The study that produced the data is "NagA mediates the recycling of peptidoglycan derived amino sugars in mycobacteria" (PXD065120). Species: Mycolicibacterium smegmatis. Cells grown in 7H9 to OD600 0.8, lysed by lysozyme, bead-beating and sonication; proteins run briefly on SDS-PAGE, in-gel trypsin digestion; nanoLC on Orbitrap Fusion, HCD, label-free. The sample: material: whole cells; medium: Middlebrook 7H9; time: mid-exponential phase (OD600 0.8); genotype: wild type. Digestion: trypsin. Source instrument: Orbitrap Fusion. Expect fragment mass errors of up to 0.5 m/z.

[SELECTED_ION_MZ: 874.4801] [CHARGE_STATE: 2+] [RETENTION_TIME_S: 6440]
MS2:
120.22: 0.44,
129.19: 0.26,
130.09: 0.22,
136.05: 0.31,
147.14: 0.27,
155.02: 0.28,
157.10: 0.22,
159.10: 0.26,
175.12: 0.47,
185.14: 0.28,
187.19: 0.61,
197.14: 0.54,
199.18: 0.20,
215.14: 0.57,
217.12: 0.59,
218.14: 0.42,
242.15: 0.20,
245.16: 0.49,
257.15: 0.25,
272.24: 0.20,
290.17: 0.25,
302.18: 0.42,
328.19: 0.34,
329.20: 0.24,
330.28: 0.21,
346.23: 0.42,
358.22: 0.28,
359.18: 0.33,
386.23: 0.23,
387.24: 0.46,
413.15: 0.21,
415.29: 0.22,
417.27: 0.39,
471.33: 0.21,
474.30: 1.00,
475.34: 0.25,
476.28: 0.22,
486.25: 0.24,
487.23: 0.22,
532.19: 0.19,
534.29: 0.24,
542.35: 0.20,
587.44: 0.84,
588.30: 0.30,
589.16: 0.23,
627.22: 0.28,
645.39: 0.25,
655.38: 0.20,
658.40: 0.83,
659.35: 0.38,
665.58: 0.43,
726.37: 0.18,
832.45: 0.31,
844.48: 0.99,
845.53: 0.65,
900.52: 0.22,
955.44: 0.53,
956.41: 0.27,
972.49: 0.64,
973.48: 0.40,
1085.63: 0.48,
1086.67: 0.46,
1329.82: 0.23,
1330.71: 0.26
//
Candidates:
  ITFGPFLQWALGAQAK (0.99)
Modifications: none
Formula: C85H126N20O20
Theoretical neutral mass: 1746.9457 Da
Mass error: -0.0 ppm
Observed mass: 1746.946 Da
Residues the ladder does not order: I1-T2, F3-G4, P5-F6, Q14-A15
Peak identities: 120.22 imm(F), 129.19 y1-H2O, 147.14 y1, 159.10 imm(W), 187.19 a2, 197.14 b2-H2O, 215.14 b2, 328.19 y3-H2O, 346.23 y3, 417.27 y4, 474.30 y5, 475.34 y5 M+1, 587.44 y6, 588.30 y6 M+1, 645.39 b6-H2O, 658.40 y7, 659.35 y7 M+1, 665.58 y12 2+, 844.48 y8, 845.53 y8 M+1, 972.49 y9, 973.48 y9 M+1, 1085.63 y10, 1329.82 y12